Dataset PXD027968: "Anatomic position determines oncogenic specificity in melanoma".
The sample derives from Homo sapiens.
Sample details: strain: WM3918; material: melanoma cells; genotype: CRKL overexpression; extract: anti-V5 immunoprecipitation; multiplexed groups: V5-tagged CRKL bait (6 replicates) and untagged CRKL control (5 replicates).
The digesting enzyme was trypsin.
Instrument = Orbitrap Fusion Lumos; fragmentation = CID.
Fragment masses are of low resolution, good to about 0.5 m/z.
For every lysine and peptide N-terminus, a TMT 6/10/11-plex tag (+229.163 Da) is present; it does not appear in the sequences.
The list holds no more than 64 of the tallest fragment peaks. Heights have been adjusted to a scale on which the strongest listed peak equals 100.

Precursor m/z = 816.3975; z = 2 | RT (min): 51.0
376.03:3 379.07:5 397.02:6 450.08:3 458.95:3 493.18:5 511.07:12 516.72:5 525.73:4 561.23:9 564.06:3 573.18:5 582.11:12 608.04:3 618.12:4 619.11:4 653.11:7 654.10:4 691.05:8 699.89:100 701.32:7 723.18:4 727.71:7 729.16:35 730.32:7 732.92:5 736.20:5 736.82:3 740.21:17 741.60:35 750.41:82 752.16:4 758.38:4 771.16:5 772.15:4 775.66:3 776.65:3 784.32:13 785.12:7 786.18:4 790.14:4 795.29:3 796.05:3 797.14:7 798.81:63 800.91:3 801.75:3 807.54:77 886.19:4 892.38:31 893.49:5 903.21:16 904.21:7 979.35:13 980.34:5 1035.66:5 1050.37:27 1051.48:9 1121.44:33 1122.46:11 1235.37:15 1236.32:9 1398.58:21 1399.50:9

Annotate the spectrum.
379.07  y3-H2O
397.02  y3
511.07  y4
564.06  y5-H2O
573.18  b3
582.11  y5
653.11  y6
654.10  y6 iso1
701.32  a5
723.18  y7-NH3
729.16  b5
730.32  b5 iso1
740.21  y7
807.54  parent-H2O++
886.19  y8-NH3
892.38  b6
893.49  b6 iso1
903.21  y8
904.21  y8 iso1
979.35  b7
980.34  b7 iso1
1050.37  b8
1051.48  b8 iso1
1121.44  b9
1122.46  b9 iso1
1235.37  b10
1236.32  b10 iso1
1398.58  b11
1399.50  b11 iso1

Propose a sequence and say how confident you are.
TQNGVYSAANYTN
P(correct): 99%
Alternatives: none

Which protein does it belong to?
Probable ATP-dependent RNA helicase DDX5 (DDX5, P17844), residues 530 to 542.

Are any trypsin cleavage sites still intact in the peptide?
None.